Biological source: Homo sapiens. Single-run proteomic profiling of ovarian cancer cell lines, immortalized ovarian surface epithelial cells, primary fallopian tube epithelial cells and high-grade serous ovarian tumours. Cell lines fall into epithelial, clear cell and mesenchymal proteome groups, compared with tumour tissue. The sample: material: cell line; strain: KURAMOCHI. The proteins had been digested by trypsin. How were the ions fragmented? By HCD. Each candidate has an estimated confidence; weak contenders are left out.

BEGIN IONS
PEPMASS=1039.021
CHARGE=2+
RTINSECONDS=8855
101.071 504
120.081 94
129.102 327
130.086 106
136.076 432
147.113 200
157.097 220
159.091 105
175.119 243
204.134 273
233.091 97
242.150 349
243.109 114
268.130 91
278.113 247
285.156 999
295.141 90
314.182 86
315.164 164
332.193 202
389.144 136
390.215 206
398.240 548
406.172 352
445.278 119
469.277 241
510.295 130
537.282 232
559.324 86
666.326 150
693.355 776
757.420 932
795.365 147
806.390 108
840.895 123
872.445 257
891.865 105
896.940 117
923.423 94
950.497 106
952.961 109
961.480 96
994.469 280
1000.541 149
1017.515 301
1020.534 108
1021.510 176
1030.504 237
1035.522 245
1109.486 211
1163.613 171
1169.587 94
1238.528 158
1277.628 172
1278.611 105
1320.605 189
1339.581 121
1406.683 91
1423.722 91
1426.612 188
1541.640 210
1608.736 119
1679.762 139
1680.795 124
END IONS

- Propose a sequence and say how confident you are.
  (carb)-LQIASDENYKDPTNLQGK
Confidence: 0.99
Next best: n/a

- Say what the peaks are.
  Imm-Q at 101.071, a1 at 129.102, y1-NH3 at 130.086, Imm-Y at 136.076, y1 at 147.113, b1 at 157.097, y2 at 204.134, QI internal at 242.150, b2-NH3 at 268.130, NY internal at 278.113, b2 at 285.156, y3-H2O at 314.182, y3-NH3 at 315.164, y3 at 332.193, b3 at 398.240, y4 at 445.278, b4 at 469.277, y5 at 559.324, y7 at 757.420, y8 at 872.445, y16(2+) at 896.940, y9 at 1000.541, parent-NH3(2+) at 1030.504, y10 at 1163.613, b11 at 1320.605, y12 at 1406.683, y14 at 1608.736

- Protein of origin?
  Spectrin alpha chain, non-erythrocytic 1 (SPTAN1, Q13813), residues 64 to 81.

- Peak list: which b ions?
  b1, b2, b3, b4 and b11.